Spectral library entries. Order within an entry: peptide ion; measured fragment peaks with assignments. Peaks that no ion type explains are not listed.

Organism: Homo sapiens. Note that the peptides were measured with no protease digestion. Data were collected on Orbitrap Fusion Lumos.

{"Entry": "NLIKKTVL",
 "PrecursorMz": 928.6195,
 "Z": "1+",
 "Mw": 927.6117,
 "peak_list": [[200.139, 45, "a2"], [201.123, 6, "int(TV)"], [228.134, 100, "b2"], [230.149, 5, "int(KT)"], [242.186, 40, "int(IK)"], [257.196, 53, "int(KK)"], [313.222, 6, "a3"], [329.217, 5, "int(KTV)"], [341.217, 72, "b3"], [358.243, 10, "int(KKT)"], [370.280, 8, "int(IKK)"], [442.300, 4, "y4-18"], [457.311, 18, "int(KKTV)"], [460.312, 29, "y4"], [469.311, 4, "b4"], [570.396, 14, "y5-18"], [579.395, 17, "b5-18"], [580.379, 4, "b5-17"], [588.406, 41, "y5"], [597.407, 35, "b5"], [680.443, 23, "b6-18"], [681.428, 5, "b6-17"], [698.455, 46, "b6"], [701.487, 9, "y6"], [769.523, 6, "a7"], [779.512, 27, "b7-18"], [780.496, 6, "b7-17"], [797.523, 27, "b7"], [910.605, 8, "precursor-18"], [911.590, 6, "precursor-17"]]}
ID confidence: 99%

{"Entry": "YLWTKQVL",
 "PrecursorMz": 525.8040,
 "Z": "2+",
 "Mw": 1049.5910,
 "peak_list": [[132.102, 15, "y1"], [136.076, 56, "immonium Y"], [159.091, 17, "immonium W"], [228.133, 2, "int(QV)"], [230.149, 5, "int(TK)"], [231.170, 5, "y2"], [249.159, 96, "a2"], [277.154, 25, "b2"], [288.134, 5, "int(WT)"], [300.171, 2, "int(LW)"], [341.217, 3, "y3-18"], [356.230, 3, "int(KQV)"], [358.207, 2, "int(TKQ)"], [359.228, 4, "y3"], [416.229, 9, "int(WTK)"], [457.276, 7, "int(TKQV)"], [463.232, 3, "b3"], [487.322, 17, "y4"], [544.287, 23, "int(WTKQ)"], [564.281, 2, "b4"], [588.370, 24, "y5"], [692.375, 6, "b5"], [756.440, 11, "y6-18"], [757.421, 12, "y6-17"], [774.449, 100, "y6"], [802.420, 6, "b6-18"], [820.434, 28, "b6"], [887.532, 9, "y7"], [891.506, 6, "a7"], [919.502, 18, "b7"]]}
ID confidence: 99%